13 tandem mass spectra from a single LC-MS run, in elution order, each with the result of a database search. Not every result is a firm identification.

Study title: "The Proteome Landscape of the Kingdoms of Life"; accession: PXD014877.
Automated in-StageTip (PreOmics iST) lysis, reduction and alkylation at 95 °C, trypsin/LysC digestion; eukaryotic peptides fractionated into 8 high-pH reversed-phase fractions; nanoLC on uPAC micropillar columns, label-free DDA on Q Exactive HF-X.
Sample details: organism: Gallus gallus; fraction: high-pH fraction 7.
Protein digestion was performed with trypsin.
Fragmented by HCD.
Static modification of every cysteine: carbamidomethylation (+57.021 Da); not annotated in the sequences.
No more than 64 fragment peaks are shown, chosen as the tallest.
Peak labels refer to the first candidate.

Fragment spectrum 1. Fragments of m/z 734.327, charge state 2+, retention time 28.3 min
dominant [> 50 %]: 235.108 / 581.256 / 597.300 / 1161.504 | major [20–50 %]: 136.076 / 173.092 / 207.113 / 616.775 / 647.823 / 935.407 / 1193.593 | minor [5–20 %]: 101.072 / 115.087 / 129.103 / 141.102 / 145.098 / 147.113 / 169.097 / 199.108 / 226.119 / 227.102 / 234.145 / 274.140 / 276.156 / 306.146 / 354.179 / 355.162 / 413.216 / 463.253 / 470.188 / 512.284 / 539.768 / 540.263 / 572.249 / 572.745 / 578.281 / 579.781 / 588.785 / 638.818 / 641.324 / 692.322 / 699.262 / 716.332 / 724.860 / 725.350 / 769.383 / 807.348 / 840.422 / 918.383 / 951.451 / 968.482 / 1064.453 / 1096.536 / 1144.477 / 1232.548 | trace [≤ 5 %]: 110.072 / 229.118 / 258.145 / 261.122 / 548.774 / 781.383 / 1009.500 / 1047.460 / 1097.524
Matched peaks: 581.256 (y10^2), 235.108 (b2), 1161.504 (y10), 616.775 (y11^2), 207.113 (a2), 136.076 (imm(Y)), 935.407 (y8), 227.102 (internal PE), 1064.453 (y9), 807.348 (y7), 306.146 (b3), 199.108 (internal PE-28), 918.383 (y8-17), 572.745 (y10-17^2), 692.322 (y6), 234.145 (y2), 147.113 (y1), 463.253 (y4), 1232.548 (y11), 129.103 (y1-18), 355.162 (internal PEQ), 699.262 (internal PEQDND), 572.249 (y10-18^2), 101.072 (imm(Q)), 169.097 (internal AP), 141.102 (internal AP-28), 1144.477 (y10-17), 470.188 (internal PEQD), 578.281 (y5)
Proposed sequence: YAAPEQDNDTQSK isolated at M+1
Estimated probability: 99%
Modifications: none
Formula: C60H91N17O26
Order taken from the database: Y1-A2, T10-Q11

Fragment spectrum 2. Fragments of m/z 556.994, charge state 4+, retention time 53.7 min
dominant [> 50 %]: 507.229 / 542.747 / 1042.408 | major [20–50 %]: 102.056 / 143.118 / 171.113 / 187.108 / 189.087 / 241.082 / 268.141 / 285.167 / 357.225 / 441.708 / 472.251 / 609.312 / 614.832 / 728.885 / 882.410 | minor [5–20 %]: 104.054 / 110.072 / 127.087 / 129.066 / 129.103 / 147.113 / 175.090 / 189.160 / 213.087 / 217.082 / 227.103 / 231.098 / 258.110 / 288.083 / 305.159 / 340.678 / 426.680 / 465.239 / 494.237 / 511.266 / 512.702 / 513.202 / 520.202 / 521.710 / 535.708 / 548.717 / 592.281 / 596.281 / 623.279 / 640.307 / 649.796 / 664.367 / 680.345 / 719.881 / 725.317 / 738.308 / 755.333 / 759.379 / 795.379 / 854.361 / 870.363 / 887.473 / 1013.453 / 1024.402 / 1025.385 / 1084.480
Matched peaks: 542.747 (y10^2), 507.229 (y9^2), 1042.408 (b9), 441.708 (y8^2), 882.410 (y8), 357.225 (y3), 268.141 (b2-17), 609.312 (y5), 472.251 (y4), 143.118 (internal VA-28), 102.056 (imm(E)), 171.113 (internal VA), 285.167 (b2), 1025.385 (b9-17), 1024.402 (b9-18), 592.281 (y11^2), 305.159 (y5^2), 340.678 (y6^2), 680.345 (y6), 755.333 (b6), 513.202 (b9-18^2 M+1), 795.379 (y7), 512.702 (b9-18^2), 640.307 (b5), 288.083 (internal DDG), 521.710 (b9^2), 1013.453 (y9), 494.237 (b4-17), 104.054 (imm(M)), 870.363 (b7), 227.103 (internal PE), 511.266 (b4), 738.308 (b6-17), 110.072 (imm(H)), 426.680 (b7-18^2), 623.279 (b5-17), 1084.480 (y10), 649.796 (y12^2)
Proposed sequence: QRPEEDDGDVAMSDAHDAPR(+14.02)
Estimated probability: 55%
Alternatives: QRPEEDDGDVAMSDAHD(+14.02)APR, 30%; something else, 15%

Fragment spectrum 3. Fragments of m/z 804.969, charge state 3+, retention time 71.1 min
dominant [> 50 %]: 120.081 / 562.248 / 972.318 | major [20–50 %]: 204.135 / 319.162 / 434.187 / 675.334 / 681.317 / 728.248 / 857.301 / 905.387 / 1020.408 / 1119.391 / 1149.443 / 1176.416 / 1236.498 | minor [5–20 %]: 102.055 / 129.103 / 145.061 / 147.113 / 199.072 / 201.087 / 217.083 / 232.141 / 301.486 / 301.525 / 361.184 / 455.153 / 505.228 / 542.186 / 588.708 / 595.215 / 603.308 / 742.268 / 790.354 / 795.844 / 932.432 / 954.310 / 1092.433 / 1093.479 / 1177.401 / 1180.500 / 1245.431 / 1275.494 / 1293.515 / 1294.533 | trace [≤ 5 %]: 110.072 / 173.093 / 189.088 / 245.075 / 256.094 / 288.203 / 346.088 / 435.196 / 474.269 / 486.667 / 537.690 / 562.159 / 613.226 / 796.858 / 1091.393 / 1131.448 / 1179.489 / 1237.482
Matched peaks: 120.081 (imm(F)), 972.318 (b9), 562.248 (y6), 1020.408 (y10), 675.334 (y7), 204.135 (y2), 1119.391 (b10), 905.387 (y9), 434.187 (y4), 1176.416 (b11), 728.248 (b7), 319.162 (y3), 1149.443 (y11), 857.301 (b8), 1236.498 (y12), 790.354 (y8), 505.228 (y5), 1293.515 (y13), 102.055 (imm(E)), 954.310 (b9-18), 542.186 (b5), 129.103 (y1-18), 455.153 (b4), 217.083 (internal SE), 1245.431 (b12-18), 588.708 (b11^2), 1275.494 (y13-18), 199.072 (internal SE-18), 595.215 (b6-18), 145.061 (internal GS), 147.113 (y1), 110.072 (imm(H)), 613.226 (b6), 1131.448 (y11-18), 189.088 (internal SE-28), 1091.393 (a10), 245.075 (internal DE), 486.667 (b9^2), 346.088 (internal DDD)
Proposed sequence: DDSHSADEDFGSEDDDLGADDGK isolated at M+1
Estimated probability: 99%
Modifications: none
Formula: C94H134N26O49
Order taken from the database: D1-H4

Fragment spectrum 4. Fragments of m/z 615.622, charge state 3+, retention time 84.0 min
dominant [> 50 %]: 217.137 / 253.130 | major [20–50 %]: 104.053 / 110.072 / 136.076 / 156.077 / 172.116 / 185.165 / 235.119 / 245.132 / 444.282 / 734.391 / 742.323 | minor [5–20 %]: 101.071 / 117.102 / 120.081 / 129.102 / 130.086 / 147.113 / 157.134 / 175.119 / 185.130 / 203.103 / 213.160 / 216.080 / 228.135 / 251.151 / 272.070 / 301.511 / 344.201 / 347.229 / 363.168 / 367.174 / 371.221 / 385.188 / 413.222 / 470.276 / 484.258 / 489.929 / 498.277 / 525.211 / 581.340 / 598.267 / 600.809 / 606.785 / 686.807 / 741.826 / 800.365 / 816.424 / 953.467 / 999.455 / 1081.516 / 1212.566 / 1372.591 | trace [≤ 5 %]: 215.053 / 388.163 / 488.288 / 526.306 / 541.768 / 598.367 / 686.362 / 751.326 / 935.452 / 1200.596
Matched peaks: 217.137 (a2), 245.132 (b2), 444.282 (y4), 185.165 (internal LV-28), 110.072 (imm(H)), 235.119 (internal HP), 104.053 (imm(M)), 742.323 (y12-17^2), 147.113 (y1), 129.102 (y1-18), 213.160 (internal LV), 344.201 (b3), 598.267 (y10-17^2), 953.467 (y8), 228.135 (internal VQ), 741.826 (y12-18^2), 581.340 (y5), 1081.516 (y9), 686.807 (y11^2), 606.785 (y10^2), 1372.591 (y11), 1212.566 (y10), 101.071 (imm(Q)), 130.086 (y1-17), 800.365 (y13^2), 347.229 (y3), 935.452 (y8-18), 388.163 (internal VQC)
Proposed sequence: MLVQCMQDQEHPSIK isolated at M+1
Estimated probability: 99%
Modifications: only the fixed ones
Formula: C76H126N22O25S3
Order taken from the database: M1-L2, D8-E10, S13-I14

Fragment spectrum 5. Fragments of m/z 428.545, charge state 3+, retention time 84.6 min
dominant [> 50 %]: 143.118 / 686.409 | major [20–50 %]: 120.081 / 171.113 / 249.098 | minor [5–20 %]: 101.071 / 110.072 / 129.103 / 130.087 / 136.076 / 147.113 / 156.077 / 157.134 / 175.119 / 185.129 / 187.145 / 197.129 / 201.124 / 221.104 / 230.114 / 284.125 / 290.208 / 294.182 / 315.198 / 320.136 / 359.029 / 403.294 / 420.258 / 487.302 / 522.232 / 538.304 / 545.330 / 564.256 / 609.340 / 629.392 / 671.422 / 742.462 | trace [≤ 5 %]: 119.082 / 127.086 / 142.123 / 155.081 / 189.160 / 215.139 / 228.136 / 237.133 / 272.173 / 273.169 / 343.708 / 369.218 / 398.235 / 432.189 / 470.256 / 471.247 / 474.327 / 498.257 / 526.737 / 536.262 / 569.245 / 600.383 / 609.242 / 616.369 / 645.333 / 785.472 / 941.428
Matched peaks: 120.081 (imm(F)), 110.072 (imm(H)), 156.077 (y1), 187.145 (a2), 197.129 (b2-18), 101.071 (imm(Q)), 569.245 (y4), 432.189 (y3), 526.737 (y8-17^2), 941.428 (y7), 215.139 (b2)
Proposed sequence: ITQMLQHFEH
Estimated probability: 55%
Alternatives: something else, 45%

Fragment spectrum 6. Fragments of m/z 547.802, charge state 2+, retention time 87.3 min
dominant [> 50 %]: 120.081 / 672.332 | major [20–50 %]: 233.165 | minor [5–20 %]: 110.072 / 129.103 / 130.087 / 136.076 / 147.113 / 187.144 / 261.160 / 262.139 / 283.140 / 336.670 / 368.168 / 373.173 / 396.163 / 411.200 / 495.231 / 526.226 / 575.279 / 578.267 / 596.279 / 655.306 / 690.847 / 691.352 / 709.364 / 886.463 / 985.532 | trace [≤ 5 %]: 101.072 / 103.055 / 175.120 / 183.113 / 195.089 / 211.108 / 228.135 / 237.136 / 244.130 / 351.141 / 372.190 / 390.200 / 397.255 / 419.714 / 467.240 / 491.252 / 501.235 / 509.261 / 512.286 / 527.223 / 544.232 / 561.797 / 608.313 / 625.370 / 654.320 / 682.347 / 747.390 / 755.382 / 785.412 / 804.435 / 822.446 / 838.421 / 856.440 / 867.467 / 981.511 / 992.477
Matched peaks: 110.072 (imm(H)), 147.113 (y1), 129.103 (y1-18), 130.087 (y1-17), 867.467 (y7), 101.072 (imm(Q)), 228.135 (b2), 625.370 (y5), 981.511 (y8), 397.255 (y3), 512.286 (y4), 211.108 (b2-17)
Proposed sequence: LNNQLDHLK
Estimated probability: 85%
Alternatives: something else, 15%
Modifications: none
Formula: C47H79N15O15
Order taken from the database: N3-Q4, H7-L8

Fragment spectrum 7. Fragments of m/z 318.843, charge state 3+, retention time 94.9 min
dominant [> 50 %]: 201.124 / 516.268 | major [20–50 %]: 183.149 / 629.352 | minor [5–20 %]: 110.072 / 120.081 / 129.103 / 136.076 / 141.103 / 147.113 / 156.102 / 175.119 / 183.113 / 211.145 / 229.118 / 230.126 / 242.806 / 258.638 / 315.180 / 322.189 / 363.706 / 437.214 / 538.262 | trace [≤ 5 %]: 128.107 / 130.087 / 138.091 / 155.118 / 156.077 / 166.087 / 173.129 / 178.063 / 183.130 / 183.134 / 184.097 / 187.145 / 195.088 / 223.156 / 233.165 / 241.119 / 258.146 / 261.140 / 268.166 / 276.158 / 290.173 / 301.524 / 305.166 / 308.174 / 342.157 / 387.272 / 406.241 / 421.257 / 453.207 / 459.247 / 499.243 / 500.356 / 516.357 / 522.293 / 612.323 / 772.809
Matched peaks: 201.124 (a2), 516.268 (y4), 629.352 (y5), 183.149 (internal LP-28), 363.706 (y6^2), 175.119 (y1), 110.072 (imm(H)), 120.081 (imm(F)), 322.189 (y2), 315.180 (y5^2), 242.806 (y6^3), 211.145 (internal LP), 258.638 (y4^2), 230.126 (y3^2), 229.118 (b2), 195.088 (internal GH), 499.243 (y4-17), 459.247 (y3), 308.174 (internal LGH), 342.157 (internal GHF), 268.166 (internal PLG), 612.323 (y5-17)
Proposed sequence: DLPLGHFR
Estimated probability: 99%
Modifications: none
Formula: C44H67N13O11
Order taken from the database: D1-L2

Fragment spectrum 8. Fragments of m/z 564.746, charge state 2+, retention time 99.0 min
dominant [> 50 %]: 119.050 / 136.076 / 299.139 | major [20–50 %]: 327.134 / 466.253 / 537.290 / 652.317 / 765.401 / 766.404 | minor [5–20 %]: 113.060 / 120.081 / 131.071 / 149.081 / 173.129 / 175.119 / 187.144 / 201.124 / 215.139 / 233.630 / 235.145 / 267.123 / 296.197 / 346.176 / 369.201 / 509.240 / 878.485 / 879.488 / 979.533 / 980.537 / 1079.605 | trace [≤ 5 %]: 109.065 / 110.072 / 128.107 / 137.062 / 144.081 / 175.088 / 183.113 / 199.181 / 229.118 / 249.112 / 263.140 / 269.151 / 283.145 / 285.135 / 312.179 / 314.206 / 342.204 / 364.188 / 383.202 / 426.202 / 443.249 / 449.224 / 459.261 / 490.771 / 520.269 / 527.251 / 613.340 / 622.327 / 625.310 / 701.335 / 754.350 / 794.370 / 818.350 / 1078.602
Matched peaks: no assignments
Proposed sequence: no reliable match

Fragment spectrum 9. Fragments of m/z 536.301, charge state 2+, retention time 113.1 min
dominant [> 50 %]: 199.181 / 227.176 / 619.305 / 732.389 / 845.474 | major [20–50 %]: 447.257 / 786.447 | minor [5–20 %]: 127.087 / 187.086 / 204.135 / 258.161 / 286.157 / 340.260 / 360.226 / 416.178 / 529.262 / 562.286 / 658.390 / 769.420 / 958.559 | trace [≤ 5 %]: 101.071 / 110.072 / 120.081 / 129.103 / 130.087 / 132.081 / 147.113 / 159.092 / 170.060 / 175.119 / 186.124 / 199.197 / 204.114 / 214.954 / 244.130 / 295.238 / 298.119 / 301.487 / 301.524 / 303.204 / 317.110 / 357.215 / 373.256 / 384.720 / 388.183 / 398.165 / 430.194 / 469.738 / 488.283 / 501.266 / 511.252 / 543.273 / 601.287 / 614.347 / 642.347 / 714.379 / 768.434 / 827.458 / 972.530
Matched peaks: 786.447 (y7), 658.390 (y6), 769.420 (y7-17), 258.161 (a2), 286.157 (b2), 159.092 (imm(W)), 768.434 (y7-18), 488.283 (y4), 373.256 (y3), 175.119 (y1), 384.720 (y7-18^2), 972.530 (y8), 101.071 (imm(Q))
Proposed sequence: VWQGLDVVR
Estimated probability: 90%
Modifications: none
Formula: C49H78N14O13
Order taken from the database: G4-L5

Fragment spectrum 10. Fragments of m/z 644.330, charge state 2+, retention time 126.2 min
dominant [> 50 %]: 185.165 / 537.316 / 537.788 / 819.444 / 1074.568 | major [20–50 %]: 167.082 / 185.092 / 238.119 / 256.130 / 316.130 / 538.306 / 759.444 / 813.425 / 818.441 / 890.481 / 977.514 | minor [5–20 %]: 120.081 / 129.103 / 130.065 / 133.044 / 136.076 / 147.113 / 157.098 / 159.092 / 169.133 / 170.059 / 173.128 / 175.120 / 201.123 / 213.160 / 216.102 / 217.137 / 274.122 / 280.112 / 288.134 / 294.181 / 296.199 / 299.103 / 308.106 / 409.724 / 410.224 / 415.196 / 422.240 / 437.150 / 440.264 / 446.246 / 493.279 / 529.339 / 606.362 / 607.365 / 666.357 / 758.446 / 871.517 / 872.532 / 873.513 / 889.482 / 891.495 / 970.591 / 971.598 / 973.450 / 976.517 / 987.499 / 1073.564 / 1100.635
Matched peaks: 537.316 (y5), 813.425 (y7), 973.450 (y8), 201.123 (b2), 666.357 (y6), 120.081 (imm(F)), 440.264 (y4), 296.199 (b3-18), 175.120 (y1), 133.044 (imm(C(cam))), 173.128 (a2)
Proposed sequence: LSLCFEPPPAR isolated at M+1
Estimated probability: 90%
Modifications: only the fixed ones
Formula: C58H91N15O16S
Order taken from the database: L1-S2, P8-A10

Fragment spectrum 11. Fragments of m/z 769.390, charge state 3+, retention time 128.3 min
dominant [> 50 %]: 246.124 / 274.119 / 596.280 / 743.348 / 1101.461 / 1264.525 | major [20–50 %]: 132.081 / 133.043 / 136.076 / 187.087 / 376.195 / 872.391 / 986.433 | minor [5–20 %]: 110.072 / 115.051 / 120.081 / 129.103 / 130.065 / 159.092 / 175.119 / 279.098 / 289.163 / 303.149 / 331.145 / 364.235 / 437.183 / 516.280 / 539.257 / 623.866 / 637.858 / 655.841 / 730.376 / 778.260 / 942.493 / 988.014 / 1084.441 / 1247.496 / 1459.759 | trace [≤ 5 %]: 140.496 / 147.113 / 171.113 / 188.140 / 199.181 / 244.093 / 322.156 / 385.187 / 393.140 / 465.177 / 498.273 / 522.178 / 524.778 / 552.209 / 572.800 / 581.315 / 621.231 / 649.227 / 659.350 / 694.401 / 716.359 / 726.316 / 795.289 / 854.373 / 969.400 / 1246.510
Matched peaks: 136.076 (imm(Y)), 133.043 (imm(C(cam))), 988.014 (y19^2), 942.493 (y10), 331.145 (b3), 1459.759 (y14), 730.376 (y14^2), 129.103 (y1-18), 120.081 (imm(F)), 303.149 (a3), 147.113 (y1), 171.113 (b2)
Proposed sequence: LGCPGFTLPEYKPTPVEGGASK isolated at M+1
Estimated probability: 40%
Alternatives: something else, 60%

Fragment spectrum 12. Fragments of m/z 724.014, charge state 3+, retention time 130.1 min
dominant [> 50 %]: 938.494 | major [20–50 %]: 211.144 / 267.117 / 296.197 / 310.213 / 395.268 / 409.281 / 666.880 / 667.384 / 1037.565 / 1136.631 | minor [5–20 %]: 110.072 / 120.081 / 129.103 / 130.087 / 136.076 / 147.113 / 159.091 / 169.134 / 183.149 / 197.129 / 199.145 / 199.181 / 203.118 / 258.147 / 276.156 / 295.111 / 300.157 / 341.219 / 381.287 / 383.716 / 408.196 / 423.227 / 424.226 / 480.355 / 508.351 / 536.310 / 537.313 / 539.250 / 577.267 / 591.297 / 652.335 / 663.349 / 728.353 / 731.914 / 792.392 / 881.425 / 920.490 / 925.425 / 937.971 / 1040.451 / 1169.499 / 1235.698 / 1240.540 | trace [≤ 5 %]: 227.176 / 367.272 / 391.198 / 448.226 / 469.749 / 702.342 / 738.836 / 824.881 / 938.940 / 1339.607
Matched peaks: 267.117 (a2), 1240.540 (y12), 295.111 (b2), 408.196 (b3), 110.072 (imm(H)), 147.113 (y1), 120.081 (imm(F)), 129.103 (y1-18), 300.157 (internal VAE), 881.425 (y17^2), 539.250 (y5), 937.971 (y18^2), 925.425 (y9), 652.335 (y6), 1040.451 (y10), 1169.499 (y11), 130.087 (y1-17), 702.342 (prec-64^3), 1339.607 (y13), 738.836 (y14^2), 824.881 (y16^2)
Proposed sequence: M(+15.99)FLLATHVAEDGSEISSSMK isolated at M+1
Estimated probability: 99%
Modifications: oxidation on M1
Formula: C92H149N23O33S2
Order taken from the database: M1-F2, A5-T6, G12-E14, S16-M19

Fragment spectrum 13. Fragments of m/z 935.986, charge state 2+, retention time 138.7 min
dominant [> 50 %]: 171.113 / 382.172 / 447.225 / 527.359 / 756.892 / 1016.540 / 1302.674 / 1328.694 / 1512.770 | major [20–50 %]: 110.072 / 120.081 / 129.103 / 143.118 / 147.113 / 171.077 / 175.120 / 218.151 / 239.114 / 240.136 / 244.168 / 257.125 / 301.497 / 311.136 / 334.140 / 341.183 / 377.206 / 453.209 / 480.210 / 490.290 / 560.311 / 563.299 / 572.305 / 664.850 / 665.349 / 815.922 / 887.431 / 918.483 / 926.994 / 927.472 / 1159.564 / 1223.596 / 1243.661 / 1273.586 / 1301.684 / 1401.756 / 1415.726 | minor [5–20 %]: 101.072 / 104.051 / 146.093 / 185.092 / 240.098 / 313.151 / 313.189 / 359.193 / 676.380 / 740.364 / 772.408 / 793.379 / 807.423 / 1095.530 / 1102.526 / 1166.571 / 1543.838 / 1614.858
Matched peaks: 1016.540 (y9), 382.172 (b4-17), 527.359 (y5), 926.994 (prec-17^2), 453.209 (b5-17), 1301.684 (y12), 311.136 (b3-17), 147.113 (y1), 218.151 (y2), 129.103 (y1-18), 257.125 (b2), 239.114 (b2-18), 240.098 (b2-17), 807.423 (y16^2), 101.072 (a1), 313.189 (internal AAAV)
Proposed sequence: QQAAAVGEVLCTDPLVAK isolated at M+1
Estimated probability: 80%
Alternatives: something else, 20%